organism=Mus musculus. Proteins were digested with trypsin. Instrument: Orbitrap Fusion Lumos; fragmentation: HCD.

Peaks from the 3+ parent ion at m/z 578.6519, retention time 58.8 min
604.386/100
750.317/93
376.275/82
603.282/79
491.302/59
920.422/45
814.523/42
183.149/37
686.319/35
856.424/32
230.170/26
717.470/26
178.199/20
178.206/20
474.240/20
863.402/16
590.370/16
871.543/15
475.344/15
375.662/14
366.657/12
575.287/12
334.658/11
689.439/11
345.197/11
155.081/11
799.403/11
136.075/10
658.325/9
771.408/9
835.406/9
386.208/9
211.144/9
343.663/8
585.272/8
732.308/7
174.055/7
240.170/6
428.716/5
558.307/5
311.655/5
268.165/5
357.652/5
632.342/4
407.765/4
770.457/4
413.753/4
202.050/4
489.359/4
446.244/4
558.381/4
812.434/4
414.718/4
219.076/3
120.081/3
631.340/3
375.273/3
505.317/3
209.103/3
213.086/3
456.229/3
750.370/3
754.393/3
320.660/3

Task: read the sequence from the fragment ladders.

Precursor (3+) at m/z 578.6519: neutral mass 1732.934 Da.

y ions: C-terminus first, starting mass water plus a proton (19.018):
y1 376.275: +357.257 = K(+229.16)
y2 491.302: +115.027 = D
y3 604.386: +113.084 = L/I
y4 717.470: +113.084 = L/I
y5 814.523: +97.053 = P
y6 871.543: +57.020 = G
Last y ion to whole peptide (MH+): 862.40 = residues left unassigned

Reading the b ions from the N-terminus, with a proton (1.007) as the start:
b1 345.197: +344.190 = D with the terminal +229.16
b2 474.240: +129.043 = E
b3 603.282: +129.042 = E
b4 750.317: +147.035 = M(+15.99)
b5 863.402: +113.085 = L/I
b6 920.422: +57.020 = G

The sequence assigned to this spectrum is (+229.16)-DEEM(+15.99)IGPILDK(+229.16), and its computed mass is 1732.932 Da. The mass differences alone cannot distinguish L from I.

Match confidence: secure, 99%
Fragment ions:
mz,ion
376.275,y(1) +K(+229.16)
491.302,y(2) +D
604.386,y(3) +L
717.470,y(4) +I
814.523,y(5) +P
407.765,y(5)^2
871.543,y(6) +G
345.197,b(1) +(+229.16)-D
474.240,b(2) +E
603.282,b(3) +E
750.317,b(4) +M(+15.99)
863.402,b(5) +I
920.422,b(6) +G
456.229,b(2)-H2O
585.272,b(3)-H2O
686.319,b(4)-CH4SO
732.308,b(4)-H2O
799.403,b(5)-CH4SO
856.424,b(6)-CH4SO
446.244,a(2)
575.287,a(3)
835.406,a(5)
155.081,internal GP
183.149,internal PI-CO
211.144,internal PI
268.165,internal IGP
230.170,tag ion